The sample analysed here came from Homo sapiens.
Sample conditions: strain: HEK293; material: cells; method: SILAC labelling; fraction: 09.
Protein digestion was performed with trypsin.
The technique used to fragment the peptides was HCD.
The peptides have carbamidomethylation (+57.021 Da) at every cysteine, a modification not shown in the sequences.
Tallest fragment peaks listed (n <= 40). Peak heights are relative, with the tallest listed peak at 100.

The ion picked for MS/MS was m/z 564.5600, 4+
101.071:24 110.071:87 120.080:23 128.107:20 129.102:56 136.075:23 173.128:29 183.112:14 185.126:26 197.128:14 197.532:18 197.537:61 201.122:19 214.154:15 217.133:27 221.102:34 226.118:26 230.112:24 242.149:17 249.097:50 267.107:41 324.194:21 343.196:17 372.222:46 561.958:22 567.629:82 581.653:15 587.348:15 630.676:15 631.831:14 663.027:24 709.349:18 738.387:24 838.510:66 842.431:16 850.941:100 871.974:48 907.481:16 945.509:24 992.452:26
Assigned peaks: {"372.222": "y3", "587.348": "y5", "631.831": "y11^2", "738.387": "y13^2", "850.941": "y15^2", "567.629": "y15^3", "907.481": "y16^2", "201.122": "b2", "129.102": "y1-H2O", "242.149": "y4-NH3^2", "842.431": "y15-NH3^2", "183.112": "b2-H2O", "173.128": "a2", "343.196": "int TQL", "101.071": "Q immonium", "110.071": "H immonium"}
Rank 1: VTQLLPQNVHSHNSISKPQK 90%
Molecular formula: C98H163N31O30
Theoretical neutral mass: 2254.2182 Da
Matched intensity: 46%
Bonds covered: 7 of 19
Protein match: Transcription termination factor 2 (TTF2, Q9UNY4)
Species: Homo sapiens
Order taken from the database: V1-T2, Q3-L4, P6-Q7, N8-V9, H10-I15, S16-K17, P18-K20